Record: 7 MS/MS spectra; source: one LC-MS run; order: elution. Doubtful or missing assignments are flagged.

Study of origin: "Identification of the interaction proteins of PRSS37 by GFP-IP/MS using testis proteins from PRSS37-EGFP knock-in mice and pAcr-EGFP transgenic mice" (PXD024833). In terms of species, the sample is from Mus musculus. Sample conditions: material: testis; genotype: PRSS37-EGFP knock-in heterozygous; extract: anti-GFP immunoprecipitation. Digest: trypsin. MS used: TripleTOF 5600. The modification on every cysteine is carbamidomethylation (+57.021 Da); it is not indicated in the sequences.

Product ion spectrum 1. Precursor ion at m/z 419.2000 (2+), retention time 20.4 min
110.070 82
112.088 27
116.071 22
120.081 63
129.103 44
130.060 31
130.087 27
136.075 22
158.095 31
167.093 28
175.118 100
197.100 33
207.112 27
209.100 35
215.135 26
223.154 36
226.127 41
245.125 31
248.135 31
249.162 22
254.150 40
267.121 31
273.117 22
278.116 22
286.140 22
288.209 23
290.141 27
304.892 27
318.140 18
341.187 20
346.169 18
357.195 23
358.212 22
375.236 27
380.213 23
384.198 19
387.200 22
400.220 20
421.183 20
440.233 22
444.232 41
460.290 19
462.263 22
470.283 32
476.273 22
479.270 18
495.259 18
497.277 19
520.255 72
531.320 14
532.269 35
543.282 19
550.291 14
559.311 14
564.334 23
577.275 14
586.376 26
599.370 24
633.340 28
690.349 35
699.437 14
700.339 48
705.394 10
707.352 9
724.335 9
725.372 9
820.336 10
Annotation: 175.118 = y1; 290.141 = y2; 421.183 = y3; 520.255 = y4; 633.340 = y5; 690.349 = y6; 318.140 = b3; 158.095 = y1-NH3; 273.117 = y2-NH3; 254.150 = b3-CH4SO; 387.200 = p-CH4SO++; 112.088 = immonium R-NH3
Candidate: M[+15.9949]GLVMDR
Estimated probability: 95%
Modifications: oxidation on M1
From protein: Heterogeneous nuclear ribonucleoprotein M (Hnrnpm, Q9D0E1)
Precursor neutral mass: 836.385 Da

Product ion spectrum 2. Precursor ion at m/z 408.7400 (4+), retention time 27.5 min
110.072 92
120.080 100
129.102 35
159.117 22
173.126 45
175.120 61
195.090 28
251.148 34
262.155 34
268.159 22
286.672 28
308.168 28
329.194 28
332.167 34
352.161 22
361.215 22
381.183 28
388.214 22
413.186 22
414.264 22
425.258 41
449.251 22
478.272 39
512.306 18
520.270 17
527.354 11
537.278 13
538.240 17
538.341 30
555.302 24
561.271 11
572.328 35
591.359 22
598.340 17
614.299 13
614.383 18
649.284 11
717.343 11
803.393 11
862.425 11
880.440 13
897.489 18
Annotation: 175.120 = y1; 572.328 = y5; 286.672 = y5++; 897.489 = y8; 449.251 = y8++; 598.340 = y11++; 555.302 = y5-NH3; 173.126 = a2; 110.072 = immonium H
Candidate: LSVHGLKPLDSPGRR
Estimated probability: 70%
Precursor neutral mass: 1630.931 Da

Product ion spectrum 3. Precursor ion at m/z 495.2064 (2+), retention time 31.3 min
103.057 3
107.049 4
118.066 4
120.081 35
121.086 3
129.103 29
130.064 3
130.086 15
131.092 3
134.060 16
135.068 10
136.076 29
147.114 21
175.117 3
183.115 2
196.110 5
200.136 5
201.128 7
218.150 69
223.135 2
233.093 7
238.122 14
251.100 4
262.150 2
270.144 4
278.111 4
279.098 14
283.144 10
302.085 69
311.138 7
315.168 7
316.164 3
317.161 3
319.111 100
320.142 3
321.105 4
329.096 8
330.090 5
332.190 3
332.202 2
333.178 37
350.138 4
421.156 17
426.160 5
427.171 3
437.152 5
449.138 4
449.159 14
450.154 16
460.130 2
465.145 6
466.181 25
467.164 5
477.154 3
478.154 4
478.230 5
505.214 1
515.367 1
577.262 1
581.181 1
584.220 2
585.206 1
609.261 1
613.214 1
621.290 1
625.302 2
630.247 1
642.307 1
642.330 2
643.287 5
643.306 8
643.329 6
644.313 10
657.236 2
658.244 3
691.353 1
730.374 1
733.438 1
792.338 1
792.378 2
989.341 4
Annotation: none made
Candidate: unknown
Precursor neutral mass: 988.398 Da

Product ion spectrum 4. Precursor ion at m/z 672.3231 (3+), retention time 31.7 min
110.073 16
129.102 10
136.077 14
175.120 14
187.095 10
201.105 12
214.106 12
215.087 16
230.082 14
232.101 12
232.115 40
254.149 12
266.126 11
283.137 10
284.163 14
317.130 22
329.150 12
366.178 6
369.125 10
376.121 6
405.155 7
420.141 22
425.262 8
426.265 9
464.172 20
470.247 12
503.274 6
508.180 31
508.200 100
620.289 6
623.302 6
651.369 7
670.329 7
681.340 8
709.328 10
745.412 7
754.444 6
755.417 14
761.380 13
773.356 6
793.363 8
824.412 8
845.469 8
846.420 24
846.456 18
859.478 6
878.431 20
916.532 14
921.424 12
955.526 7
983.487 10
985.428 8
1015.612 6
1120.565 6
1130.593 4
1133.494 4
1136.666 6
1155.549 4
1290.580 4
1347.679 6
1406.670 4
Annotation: 175.120 = y1; 773.356 = y5; 985.428 = y7; 878.431 = y14++; 317.130 = b3; 921.424 = y7-CH4SO; 232.115 = a2; 136.077 = immonium Y
Candidate: CVGITIETRPDYCM[+15.9949]KR
Estimated probability: 75%
Precursor neutral mass: 2013.947 Da

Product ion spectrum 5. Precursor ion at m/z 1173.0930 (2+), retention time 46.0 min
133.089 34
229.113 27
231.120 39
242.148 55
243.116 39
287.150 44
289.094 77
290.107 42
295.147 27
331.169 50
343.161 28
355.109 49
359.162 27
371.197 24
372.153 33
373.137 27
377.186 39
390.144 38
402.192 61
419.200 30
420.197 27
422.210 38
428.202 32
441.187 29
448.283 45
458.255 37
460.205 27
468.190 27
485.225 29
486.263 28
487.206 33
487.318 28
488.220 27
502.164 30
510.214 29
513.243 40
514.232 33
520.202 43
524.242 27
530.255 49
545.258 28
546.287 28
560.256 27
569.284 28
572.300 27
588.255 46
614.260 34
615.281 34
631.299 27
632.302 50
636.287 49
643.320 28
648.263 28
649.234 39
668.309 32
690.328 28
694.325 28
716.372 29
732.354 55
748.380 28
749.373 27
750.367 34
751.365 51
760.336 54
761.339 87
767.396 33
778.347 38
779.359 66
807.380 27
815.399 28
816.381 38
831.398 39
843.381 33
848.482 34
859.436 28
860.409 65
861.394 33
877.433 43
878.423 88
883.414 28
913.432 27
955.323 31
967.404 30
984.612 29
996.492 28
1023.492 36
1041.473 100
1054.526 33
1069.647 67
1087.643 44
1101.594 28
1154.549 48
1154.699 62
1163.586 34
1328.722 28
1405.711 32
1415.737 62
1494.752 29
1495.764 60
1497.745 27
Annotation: none made
Candidate: no reliable match
Precursor neutral mass: 2344.171 Da

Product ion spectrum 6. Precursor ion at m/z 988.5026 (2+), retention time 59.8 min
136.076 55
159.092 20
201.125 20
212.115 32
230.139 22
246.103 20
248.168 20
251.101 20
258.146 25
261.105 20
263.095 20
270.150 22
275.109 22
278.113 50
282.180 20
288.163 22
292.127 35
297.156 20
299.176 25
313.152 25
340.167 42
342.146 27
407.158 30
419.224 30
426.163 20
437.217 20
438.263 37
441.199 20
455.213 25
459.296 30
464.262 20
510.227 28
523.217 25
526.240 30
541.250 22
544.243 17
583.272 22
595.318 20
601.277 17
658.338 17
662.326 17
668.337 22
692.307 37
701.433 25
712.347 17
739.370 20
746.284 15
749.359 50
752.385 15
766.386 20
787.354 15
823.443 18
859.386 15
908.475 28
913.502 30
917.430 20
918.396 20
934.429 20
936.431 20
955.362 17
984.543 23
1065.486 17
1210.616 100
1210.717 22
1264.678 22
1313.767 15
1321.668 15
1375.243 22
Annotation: 459.296 = y4; 701.433 = y6; 913.502 = y8; 984.543 = y9; 1210.616 = y11; 766.386 = b6; 258.146 = y2-NH3; 1321.668 = y12-NH3; 749.359 = b6-NH3; 407.158 = int DYQ; 510.227 = int PEAPD; 136.076 = immonium Y
Candidate: VLFDYQPEAPDELALQK
Estimated probability: 50%
Precursor neutral mass: 1974.991 Da

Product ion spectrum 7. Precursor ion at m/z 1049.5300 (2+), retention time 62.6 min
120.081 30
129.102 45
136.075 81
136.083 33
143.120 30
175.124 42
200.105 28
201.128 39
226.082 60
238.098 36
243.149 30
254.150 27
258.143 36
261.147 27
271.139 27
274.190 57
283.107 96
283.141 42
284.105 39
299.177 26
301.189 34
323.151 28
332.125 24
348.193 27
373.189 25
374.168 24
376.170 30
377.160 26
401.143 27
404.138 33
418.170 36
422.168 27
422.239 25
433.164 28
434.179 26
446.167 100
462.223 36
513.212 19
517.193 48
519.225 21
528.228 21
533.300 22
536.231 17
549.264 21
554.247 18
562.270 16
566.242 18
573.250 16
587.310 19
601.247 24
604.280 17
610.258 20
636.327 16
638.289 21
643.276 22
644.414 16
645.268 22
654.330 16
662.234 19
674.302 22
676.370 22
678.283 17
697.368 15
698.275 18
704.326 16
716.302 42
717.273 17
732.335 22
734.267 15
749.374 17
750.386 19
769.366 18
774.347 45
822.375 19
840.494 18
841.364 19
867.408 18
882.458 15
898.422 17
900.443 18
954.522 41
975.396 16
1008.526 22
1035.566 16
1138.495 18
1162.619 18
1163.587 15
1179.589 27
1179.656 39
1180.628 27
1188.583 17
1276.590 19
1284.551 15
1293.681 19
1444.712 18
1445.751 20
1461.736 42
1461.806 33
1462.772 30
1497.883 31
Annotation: none made
Candidate: unidentified
Precursor neutral mass: 2097.045 Da